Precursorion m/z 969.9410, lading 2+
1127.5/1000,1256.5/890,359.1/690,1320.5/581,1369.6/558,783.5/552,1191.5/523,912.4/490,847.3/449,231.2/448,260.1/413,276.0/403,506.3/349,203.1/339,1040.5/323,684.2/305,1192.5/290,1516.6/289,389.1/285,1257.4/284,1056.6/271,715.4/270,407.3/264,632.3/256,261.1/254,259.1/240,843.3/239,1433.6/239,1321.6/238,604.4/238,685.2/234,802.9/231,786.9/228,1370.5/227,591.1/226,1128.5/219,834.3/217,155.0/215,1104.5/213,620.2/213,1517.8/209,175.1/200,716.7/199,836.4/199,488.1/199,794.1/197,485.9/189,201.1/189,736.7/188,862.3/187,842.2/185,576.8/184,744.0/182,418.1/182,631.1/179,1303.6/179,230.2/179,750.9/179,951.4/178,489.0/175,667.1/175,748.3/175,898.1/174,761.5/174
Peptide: VMQFLESQEYNM[Oxidation]FTR [near certain]
Mass error: +1.2 ppm
Bond coverage: 12 of 14
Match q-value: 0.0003
Source protein: ArsA/GET3 Anion-transporting ATPase-like domain-containing protein (A0A3Q7G1J1)
Protein positions: 196-210
Organism: Solanum lycopersicum
Stretches of unproven order: V1-M2, Q8-E9
Ion assignments:
1127.5/1000 <?>,1256.5/890 <?>,359.1/690 <b3>,1320.5/581 <y10>,1369.6/558 <b11>,783.5/552 <?>,1191.5/523 <y9>,912.4/490 <?>,847.3/449 <y6>,231.2/448 <b2>,260.1/413 <?>,276.0/403 <y2>,506.3/349 <b4>,203.1/339 <a2>,1040.5/323 <?>,684.2/305 <y5>,1192.5/290 <y9+i>,1516.6/289 <b12>,389.1/285 <?>,1257.4/284 <?>,1056.6/271 <?>,715.4/270 <?>,407.3/264 <?>,632.3/256 <?>,261.1/254 <?>,259.1/240 <y2-17>,843.3/239 <?>,1433.6/239 <y11>,1321.6/238 <y10+i>,604.4/238 <?>,685.2/234 <?>,802.9/231 <?>,786.9/228 <?>,1370.5/227 <b11+i>,591.1/226 <?>,1128.5/219 <?>,834.3/217 <?>,155.0/215 <?>,1104.5/213 <y8>,620.2/213 <?>,1517.8/209 <b12+i>,175.1/200 <y1>,716.7/199 <?>,836.4/199 <?>,488.1/199 <b4-18>,794.1/197 <?>,485.9/189 <?>,201.1/189 <?>,736.7/188 <?>,862.3/187 <?>,842.2/185 <?>,576.8/184 <?>,744.0/182 <?>,418.1/182 <?>,631.1/179 <?>,1303.6/179 <y10-17>,230.2/179 <?>,750.9/179 <?>,951.4/178 <?>,489.0/175 <?>,667.1/175 <?>,748.3/175 <b6>,898.1/174 <?>,761.5/174 <?>

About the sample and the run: organism=Solanum lycopersicum. Plastoglobules were isolated from chloroplasts of mature green tomato fruit and chromoplasts of ripe red fruit. Their proteomes were compared to test whether chromoplast plastoglobules act as a carotenoid biosynthesis platform. Two independent biological replicates were analysed per plastid type. The sample: strain: Micro-Tom; material: fruit plastoglobules. Protease: trypsin. Instrument used: Orbitrap Exploris 480. The fragment scans are low resolution (about ±0.5 m/z).